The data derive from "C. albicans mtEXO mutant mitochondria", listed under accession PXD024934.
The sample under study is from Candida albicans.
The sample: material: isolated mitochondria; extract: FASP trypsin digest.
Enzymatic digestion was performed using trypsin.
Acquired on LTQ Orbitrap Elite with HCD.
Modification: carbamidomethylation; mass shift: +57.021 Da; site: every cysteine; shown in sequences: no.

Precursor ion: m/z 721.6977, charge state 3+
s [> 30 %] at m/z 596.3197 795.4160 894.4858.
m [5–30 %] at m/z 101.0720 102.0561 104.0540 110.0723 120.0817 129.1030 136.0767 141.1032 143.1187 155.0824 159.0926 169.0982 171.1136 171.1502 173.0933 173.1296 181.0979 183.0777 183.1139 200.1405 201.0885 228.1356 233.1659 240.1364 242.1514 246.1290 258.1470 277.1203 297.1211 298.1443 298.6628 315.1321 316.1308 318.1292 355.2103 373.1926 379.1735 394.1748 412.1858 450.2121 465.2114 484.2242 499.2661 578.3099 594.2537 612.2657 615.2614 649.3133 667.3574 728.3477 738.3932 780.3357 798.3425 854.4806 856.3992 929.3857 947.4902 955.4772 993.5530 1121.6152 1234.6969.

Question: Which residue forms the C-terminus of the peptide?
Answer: Lysine (K).

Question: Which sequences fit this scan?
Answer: EANPAEWMLQVVGAAPGSHAK (prob. 99%)

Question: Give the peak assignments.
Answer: immonium Q 101.07 | a1 102.06 | immonium M 104.05 | immonium H 110.07 | y1-H2O 129.10 | internal PA-CO 141.10 | internal PG 155.08 | immonium W 159.09 | internal PA 169.10 | a2 173.09 | b2-H2O 183.08 | y2-H2O 200.14 | b2 201.09 | internal QV 228.14 | internal AAP 240.14 | internal LQ 242.15 | b3-H2O 297.12 | internal PAE 298.14 | y6++ 298.66 | b3 315.13 | internal EW 316.13 | internal WM 318.13 | y3 355.21 | internal MLQ 373.19 | internal PGSH 379.17 | b4-H2O 394.17 | b4 412.19 | internal PGSHA 450.21 | b5-H2O 465.21 | internal PAEW 484.22 | y5 499.27 | y6-H2O 578.31 | b6-H2O 594.25 | y6 596.32 | b6 612.27 | internal PAEWM 615.26 | y7 667.36 | internal PAEWML 728.35 | y8 738.39 | b7-H2O 780.34 | y9 795.42 | b7 798.34 | y10 894.49 | b8 929.39 | y11 993.55 | y12 1121.62 | y13 1234.70

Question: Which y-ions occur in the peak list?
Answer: y3, y5, y6, y7, y8, y9, y10, y11, y12 and y13.

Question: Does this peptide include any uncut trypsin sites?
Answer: Missed cleavages: none.